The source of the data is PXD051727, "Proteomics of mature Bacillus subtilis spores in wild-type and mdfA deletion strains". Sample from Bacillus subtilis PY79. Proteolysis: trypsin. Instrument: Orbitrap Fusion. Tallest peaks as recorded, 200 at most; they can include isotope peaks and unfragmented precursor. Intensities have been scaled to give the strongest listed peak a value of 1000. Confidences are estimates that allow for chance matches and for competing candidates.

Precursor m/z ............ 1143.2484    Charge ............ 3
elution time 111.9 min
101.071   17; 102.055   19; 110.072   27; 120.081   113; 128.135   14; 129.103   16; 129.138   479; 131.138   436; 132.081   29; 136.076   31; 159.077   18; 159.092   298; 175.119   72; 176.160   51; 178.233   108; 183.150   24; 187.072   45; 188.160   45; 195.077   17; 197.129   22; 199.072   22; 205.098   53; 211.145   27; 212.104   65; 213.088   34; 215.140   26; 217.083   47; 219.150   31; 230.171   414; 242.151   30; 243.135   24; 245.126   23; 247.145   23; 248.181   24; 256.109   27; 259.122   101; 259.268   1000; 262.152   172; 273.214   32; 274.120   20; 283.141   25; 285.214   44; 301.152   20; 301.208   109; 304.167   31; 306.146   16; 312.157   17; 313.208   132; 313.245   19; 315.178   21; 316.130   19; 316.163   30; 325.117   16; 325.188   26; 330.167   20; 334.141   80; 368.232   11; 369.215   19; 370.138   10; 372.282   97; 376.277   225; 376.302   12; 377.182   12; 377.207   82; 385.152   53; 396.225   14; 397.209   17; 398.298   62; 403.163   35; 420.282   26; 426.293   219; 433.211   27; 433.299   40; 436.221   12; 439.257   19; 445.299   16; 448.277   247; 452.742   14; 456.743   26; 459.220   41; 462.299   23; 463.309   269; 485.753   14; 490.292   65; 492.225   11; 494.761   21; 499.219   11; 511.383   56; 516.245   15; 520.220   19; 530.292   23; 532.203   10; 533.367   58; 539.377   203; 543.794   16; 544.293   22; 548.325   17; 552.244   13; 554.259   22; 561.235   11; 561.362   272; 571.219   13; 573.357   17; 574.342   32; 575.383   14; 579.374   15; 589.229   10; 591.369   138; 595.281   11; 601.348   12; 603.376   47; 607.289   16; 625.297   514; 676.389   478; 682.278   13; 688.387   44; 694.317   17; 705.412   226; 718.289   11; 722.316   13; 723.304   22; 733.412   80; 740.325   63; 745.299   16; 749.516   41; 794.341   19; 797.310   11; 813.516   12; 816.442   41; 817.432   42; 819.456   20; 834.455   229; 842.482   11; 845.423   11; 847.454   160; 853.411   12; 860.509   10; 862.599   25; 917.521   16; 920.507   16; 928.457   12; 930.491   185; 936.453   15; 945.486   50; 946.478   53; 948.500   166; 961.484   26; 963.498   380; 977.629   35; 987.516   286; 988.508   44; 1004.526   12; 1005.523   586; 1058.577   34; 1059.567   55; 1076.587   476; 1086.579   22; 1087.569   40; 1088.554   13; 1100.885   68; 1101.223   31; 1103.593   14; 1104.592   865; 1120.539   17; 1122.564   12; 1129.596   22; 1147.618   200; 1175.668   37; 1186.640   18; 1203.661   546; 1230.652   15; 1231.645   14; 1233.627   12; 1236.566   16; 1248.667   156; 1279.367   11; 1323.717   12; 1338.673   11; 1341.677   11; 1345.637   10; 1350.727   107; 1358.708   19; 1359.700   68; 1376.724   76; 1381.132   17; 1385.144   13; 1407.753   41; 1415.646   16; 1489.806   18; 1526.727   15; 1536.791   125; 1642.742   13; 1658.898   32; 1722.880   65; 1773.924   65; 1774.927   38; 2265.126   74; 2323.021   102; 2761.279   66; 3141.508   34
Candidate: (+229.16)-AFIN(+0.98)GNTGVVFGEWSEIQTAIEENQSK(+229.16) (very high, 99%)
Mods: a TMT 6/10/11-plex tag on the N-terminus, deamidation on N4 and a TMT 6/10/11-plex tag on K27; Precursor mass error: -3.4 ppm; Matched intensity: 65%; Bond coverage: 25 of 26; Taxon: Bacillus subtilis; Precursor neutral mass: 3426.723 Da; Order taken from the database: S15-E16
Fragment assignments: 101.071: Q immonium, 102.055: E immonium, 120.081: F immonium, 128.135: reporter ion, 129.138: reporter ion, 131.138: reporter ion, 159.077: int. TG, 159.092: W immonium, 187.072: int. GE, 199.072: int. SE-H2O, 205.098: int. FG, 215.140: int. EI-CO, 217.083: int. SE, 219.150: int. VF-CO, 230.171: cleaved tag, 242.151: int. IQ, 243.135: int. EI, 247.145: int. VF, 256.109: int. WS-H2O, 273.214: a1+, 274.120: int. WS, 283.141: int. QTA-H2O, 301.152: int. QTA, 301.208: b1+, 304.167: int. VFG, 312.157: int. SEI-H2O, 316.130: int. EW, 330.167: int. SEI, 334.141: int. FGE, 376.277: y1+, 385.152: int. EWS-H2O, 403.163: int. EWS, 420.282: a2+, 433.211: int. FIN(+0.98)G, 445.299: y2-H2O+, 448.277: b2+, 463.309: y2+, 516.245: int. WSEI, 520.220: int. FGEW, 532.203: int. EWSE, 533.367: a3+, 561.362: b3+, 573.357: y3-H2O+, 574.342: y3-NH3+, 591.369: y3+, 676.389: b4+, 688.387: y4-NH3+, 705.412: y4+, 733.412: b5+, 816.442: y5-H2O+, 817.432: y5-NH3+, 819.456: a6+, 834.455: y5+, 847.454: b6+, 920.507: a7+, 930.491: b7-H2O+, 945.486: y6-H2O+, 946.478: y14++, 948.500: b7+, 963.498: y6+, 987.516: b8-H2O+, 1005.523: b8+, 1058.577: y7-H2O+, 1076.587: y7+, 1086.579: b9-H2O+, 1087.569: b9-NH3+, 1104.592: b9+, 1147.618: y8+, 1175.668: a10+, 1186.640: b10-NH3+, 1203.661: b10+, 1230.652: y9-H2O+, 1231.645: y9-H2O+ isotope, 1248.667: y9+, 1350.727: b11+, 1358.708: y10-H2O+, 1359.700: y10-NH3+, 1376.724: y10+, 1407.753: b12+, 1489.806: y11+, 1536.791: b13+, 1722.880: b14+